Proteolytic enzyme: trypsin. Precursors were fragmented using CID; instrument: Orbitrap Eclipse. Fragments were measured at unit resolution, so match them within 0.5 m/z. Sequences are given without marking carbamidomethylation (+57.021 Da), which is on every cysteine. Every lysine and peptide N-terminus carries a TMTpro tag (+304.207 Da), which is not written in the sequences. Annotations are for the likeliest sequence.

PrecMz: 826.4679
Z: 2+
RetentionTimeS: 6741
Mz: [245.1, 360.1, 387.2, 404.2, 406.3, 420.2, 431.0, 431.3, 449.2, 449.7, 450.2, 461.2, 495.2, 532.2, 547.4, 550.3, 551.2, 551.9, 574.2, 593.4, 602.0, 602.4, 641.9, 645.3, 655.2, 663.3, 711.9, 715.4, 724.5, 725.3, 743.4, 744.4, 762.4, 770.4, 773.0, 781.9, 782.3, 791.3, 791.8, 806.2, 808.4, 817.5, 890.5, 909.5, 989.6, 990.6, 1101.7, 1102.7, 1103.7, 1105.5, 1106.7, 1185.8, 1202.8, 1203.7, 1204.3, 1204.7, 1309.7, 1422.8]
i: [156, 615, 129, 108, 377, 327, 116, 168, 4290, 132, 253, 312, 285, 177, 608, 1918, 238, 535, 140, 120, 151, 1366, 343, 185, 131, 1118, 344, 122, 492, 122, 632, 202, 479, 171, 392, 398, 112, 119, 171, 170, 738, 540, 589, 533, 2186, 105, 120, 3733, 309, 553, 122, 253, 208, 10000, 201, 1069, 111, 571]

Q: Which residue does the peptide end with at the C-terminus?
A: Residue: alanine (A).

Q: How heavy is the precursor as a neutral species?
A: 1650.921 Da, obtained as 2 × (m/z − 1.00728).

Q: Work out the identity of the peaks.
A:
449.2 → y4
550.3 → y5 +T
663.3 → y6 +L
762.4 → y7 +V
909.5 → y8 +F
1105.5 → y10 +PV
547.4 → b2 +EI
743.4 → b4 +PV
890.5 → b5 +F
989.6 → b6 +V
1102.7 → b7 +L
1203.7 → b8 +T
1185.8 → b8-18
406.3 → a1
817.5 → precursor-18(2+)
551.2 → y5 isotope
1103.7 → b7 isotope
1106.7 → y10 isotope

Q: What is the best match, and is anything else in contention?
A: EIPVFVLTPFDA (very strong, 99%)

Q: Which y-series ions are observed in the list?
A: y4, y5, y6, y7, y8 and y10.

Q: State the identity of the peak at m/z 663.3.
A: Peak at m/z 663.3, assigned y6: the last 6 residues (LTPFDA), charge 1+.

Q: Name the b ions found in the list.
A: b2, b4, b5, b6, b7 and b8.

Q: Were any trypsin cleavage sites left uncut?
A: Missed cleavages: none.